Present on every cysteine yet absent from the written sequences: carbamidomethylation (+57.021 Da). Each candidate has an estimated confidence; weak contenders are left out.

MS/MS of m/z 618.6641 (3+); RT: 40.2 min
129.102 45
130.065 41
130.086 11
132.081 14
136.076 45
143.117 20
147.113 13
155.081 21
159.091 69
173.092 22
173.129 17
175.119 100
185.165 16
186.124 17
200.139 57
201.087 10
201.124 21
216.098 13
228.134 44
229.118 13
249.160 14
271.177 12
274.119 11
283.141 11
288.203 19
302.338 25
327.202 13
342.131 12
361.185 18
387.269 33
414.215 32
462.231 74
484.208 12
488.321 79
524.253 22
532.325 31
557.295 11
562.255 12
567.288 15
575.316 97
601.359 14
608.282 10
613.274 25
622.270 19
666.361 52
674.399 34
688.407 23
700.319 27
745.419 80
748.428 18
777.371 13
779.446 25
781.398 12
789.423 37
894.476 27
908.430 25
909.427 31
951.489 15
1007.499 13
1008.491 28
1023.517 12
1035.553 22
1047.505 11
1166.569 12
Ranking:
1. KQFYVIDSQGLLTADR 0.99
Precursor error: +1.2 ppm
Matched intensity: 33%
Cleavages seen: 10 of 15
Neutral mass: 1852.970 Da
Stretches of unproven order: K1-Y4, S8-Q9, A14-D15
Marked peaks:
ion	m/z
y1	175.12
y3	361.19
y4	462.23
y5	575.32
y6	688.41
y7	745.42
b4	567.29
b5	666.36
b6	779.45
b7	894.48
b10	1166.57
Imm-Y	136.08

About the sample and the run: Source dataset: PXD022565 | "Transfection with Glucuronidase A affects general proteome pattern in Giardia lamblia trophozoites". The biological source of the sample is Giardia duodenalis assemblage B. Recorded for this sample: strain: WBC6; material: trophozoites; genotype: wild type (untransfected); medium: modified TYI-S-33. Proteins were cut into peptides with trypsin. Instrument: Q Exactive HF (fragmentation by HCD).